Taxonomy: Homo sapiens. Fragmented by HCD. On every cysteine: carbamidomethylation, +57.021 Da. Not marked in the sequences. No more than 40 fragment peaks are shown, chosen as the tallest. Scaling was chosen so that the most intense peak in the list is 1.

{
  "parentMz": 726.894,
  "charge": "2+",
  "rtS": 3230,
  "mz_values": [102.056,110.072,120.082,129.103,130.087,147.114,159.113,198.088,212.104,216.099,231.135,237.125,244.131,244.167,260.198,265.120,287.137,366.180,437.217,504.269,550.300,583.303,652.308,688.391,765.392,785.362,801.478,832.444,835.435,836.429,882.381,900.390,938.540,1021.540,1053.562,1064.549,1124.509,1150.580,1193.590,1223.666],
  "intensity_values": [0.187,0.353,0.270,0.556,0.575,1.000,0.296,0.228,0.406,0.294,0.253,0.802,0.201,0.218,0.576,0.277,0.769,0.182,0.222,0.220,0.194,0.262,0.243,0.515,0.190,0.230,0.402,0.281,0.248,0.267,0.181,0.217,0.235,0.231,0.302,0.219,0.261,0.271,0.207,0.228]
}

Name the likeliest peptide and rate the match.
(carb)-SVGIDHLALDEIK, high, 99%

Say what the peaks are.
102.06 immonium E, 110.07 immonium H, 129.10 y1-H2O, 130.09 y1-NH3, 147.11 y1, 212.10 b2-H2O, 260.20 y2, 287.14 b3, 366.18 int IDH, 437.22 int DHLA, 504.27 y4, 652.31 b6, 688.39 y6, 765.39 b7, 801.48 y7, 836.43 b8, 938.54 y8, 1053.56 y9, 1064.55 b10, 1193.59 b11, 1223.67 y11

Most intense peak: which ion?
It is y1 at m/z 147.114: the last residue (K), charge 1+.

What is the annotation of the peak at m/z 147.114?
You are looking at y1 at m/z 147.114, which corresponds to the last residue (K), charge 1+.

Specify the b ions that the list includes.
b3, b6, b7, b8, b10 and b11.

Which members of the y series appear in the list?
y1, y2, y4, y6, y7, y8, y9 and y11.